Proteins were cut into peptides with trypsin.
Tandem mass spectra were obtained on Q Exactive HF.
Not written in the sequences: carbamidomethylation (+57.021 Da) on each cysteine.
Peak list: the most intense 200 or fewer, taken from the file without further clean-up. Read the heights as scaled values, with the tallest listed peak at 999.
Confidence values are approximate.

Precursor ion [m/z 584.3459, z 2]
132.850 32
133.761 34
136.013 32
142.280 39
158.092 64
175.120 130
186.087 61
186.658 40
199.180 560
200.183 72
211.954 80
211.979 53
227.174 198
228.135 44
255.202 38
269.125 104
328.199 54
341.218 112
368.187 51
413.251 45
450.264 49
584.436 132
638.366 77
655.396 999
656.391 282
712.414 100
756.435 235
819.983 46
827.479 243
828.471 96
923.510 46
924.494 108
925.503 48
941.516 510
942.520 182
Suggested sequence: LLNATPNGVIR, high
Precursor mass error: +0.1 ppm
Measured neutral mass: 1166.677 Da
Order not shown by the fragments: P6-I10
Explained peaks: 158.09 = y1-NH3 | 175.12 = y1 | 186.09 = internal NA | 199.18 = a2 | 200.18 = a2 isotope | 227.17 = b2 | 228.14 = internal LN | 269.13 = internal PNG | 328.20 = y6 2+ | 341.22 = b3 | 638.37 = y6-NH3 | 655.40 = y6 | 756.44 = y7 | 827.48 = y8 | 923.51 = y9-H2O | 924.49 = y9-NH3 | 925.50 = y9-NH3 isotope | 941.52 = y9 | 942.52 = y9 isotope